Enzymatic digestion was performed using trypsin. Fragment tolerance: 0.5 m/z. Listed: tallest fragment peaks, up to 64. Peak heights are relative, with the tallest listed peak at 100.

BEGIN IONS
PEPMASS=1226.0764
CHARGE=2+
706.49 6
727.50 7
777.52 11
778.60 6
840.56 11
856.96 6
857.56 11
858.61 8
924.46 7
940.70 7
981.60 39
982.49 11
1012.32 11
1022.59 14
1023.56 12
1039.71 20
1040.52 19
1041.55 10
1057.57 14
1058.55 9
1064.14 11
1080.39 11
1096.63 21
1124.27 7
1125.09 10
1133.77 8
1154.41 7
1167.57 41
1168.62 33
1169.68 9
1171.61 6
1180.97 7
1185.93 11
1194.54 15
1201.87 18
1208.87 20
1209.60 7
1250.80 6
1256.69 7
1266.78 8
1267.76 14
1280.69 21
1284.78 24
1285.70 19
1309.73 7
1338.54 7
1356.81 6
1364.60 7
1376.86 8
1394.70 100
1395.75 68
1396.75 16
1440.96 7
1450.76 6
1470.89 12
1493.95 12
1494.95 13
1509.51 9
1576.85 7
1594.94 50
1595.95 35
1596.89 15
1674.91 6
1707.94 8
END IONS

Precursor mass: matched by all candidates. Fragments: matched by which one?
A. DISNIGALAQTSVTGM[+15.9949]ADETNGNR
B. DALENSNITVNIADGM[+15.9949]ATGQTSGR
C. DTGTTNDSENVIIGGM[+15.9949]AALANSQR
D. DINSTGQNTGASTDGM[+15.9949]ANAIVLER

The answer is DALENSNITVNIADGM[+15.9949]ATGQTSGR, option B.

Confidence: near certain
Peak identities: 706.49 is y7, 727.50 is b7-NH3, 777.52 is y8, 778.60 is y8 isotope, 840.56 is b8-NH3, 857.56 is b8, 858.61 is b8 isotope, 924.46 is y9, 940.70 is b9-H2O, 981.60 is y10, 982.49 is y10 isotope, 1012.32 is y20++, 1039.71 is b10-H2O, 1057.57 is b10, 1058.55 is b10 isotope, 1096.63 is y11, 1124.27 is y22-H2O++, 1167.57 is y12, 1168.62 is y12 isotope, 1171.61 is b11, 1256.69 is a12, 1266.78 is b12-H2O, 1267.76 is b12-NH3, 1280.69 is y13, 1284.78 is b12, 1285.70 is b12 isotope, 1394.70 is y14, 1395.75 is y14 isotope, 1470.89 is b14, 1493.95 is y15, 1494.95 is y15 isotope, 1576.85 is y16-H2O, 1594.94 is y16, 1595.95 is y16 isotope, 1674.91 is b16, 1707.94 is y17